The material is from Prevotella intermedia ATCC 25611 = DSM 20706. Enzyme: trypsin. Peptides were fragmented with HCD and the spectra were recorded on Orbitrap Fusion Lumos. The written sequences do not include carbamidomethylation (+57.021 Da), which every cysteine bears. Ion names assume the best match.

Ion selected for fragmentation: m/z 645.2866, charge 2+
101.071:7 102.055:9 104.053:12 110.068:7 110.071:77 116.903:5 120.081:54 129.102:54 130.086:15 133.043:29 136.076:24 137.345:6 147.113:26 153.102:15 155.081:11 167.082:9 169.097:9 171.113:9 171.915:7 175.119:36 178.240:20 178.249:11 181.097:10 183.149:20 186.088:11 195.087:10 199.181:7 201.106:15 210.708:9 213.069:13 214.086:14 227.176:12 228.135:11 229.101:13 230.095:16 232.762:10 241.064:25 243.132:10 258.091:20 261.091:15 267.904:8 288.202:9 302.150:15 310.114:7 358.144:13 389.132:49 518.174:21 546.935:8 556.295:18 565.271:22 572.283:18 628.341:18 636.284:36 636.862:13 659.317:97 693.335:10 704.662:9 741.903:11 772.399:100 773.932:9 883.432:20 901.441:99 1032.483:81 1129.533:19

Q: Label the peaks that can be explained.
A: y1 +R 175.119, y4 +SYF 572.283, y5 +S 659.317, y6 +L 772.399, y7 +E 901.441, y8 +M 1032.483, y9 +P 1129.533, y9^2+ 565.271, b2 +CP 258.091, b3 +M 389.132, b4 +E 518.174, y7-H2O 883.432, a1 133.043, a2 230.095, precursor-H2O^2+ 636.284, int PM-CO 201.106, int PM 229.101, int EL 243.132, int ME 261.091, int PME 358.144, imm(E) 102.055, imm(M) 104.053, imm(F) 120.081, imm(Y) 136.076

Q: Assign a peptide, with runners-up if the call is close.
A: CPMELSSYFR [0.99]

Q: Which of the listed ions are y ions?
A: y1, y4, y5, y6, y7, y8 and y9.